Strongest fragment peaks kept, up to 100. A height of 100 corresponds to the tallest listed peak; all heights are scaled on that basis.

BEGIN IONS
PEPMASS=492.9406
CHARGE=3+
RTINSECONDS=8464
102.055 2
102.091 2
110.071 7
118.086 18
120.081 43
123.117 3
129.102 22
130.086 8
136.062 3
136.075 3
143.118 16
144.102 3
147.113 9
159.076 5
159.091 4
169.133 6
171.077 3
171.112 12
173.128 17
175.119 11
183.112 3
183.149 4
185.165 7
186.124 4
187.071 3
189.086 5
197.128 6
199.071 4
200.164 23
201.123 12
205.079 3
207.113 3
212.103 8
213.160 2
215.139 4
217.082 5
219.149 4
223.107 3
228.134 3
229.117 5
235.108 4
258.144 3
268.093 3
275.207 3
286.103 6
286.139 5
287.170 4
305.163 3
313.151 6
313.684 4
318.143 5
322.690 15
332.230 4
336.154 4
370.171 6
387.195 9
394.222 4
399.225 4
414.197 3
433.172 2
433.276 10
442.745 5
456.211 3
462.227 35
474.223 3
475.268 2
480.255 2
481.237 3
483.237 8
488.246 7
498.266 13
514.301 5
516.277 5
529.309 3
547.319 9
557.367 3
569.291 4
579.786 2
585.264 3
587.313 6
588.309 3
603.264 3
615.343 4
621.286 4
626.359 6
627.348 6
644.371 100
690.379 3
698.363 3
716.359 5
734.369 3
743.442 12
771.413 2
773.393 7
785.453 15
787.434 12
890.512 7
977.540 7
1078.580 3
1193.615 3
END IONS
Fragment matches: 644.37 is y6, 120.08 is F immonium, 129.10 is y1-H2O, 143.12 is a2, 322.69 is y6 2+, 498.27 is internal PNTGK, 201.12 is internal LD-CO, 743.44 is y7, 171.11 is b2, 433.28 is y4, 147.11 is y1, 547.32 is y5, 212.10 is internal PN, 130.09 is y1-NH3, 890.51 is y8, 977.54 is y9, 626.36 is y6-H2O, 627.35 is y6-NH3, 197.13 is internal VP, 313.15 is internal PNT, 370.17 is internal PNTG, 169.13 is internal VP-CO, 318.14 is internal TSF-H2O, 159.08 is internal TG, 716.36 is b7-H2O, 189.09 is internal TS, 286.14 is internal GLD, 229.12 is internal LD, 217.08 is internal DT, 186.12 is internal GK, 336.15 is internal TSF, 235.11 is internal SF, 399.23 is b4, 313.68 is y6-H2O 2+, 332.23 is y3, 287.17 is internal TGK, 569.29 is b6-H2O, 199.07 is internal DT-H2O, 207.11 is internal SF-CO, 1078.58 is y10, 588.31 is y11-H2O 2+, 1193.62 is y11, 275.21 is y2, 171.08 is internal TS-H2O, 529.31 is y5-H2O, 734.37 is b7
Peptide: LGLDTSFVPNTGKK
How sure: 0.70
Not ruled out: VALDTSFVPNTGKK (prob. 0.30)
The evidence is split between these peptides.
Precursor neutral mass: 1475.800 Da

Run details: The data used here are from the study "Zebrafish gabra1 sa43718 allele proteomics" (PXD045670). Taxonomy: Danio rerio. Sample conditions: material: whole brain homogenate. Digestion was done with trypsin. Acquisition was done on Q Exactive.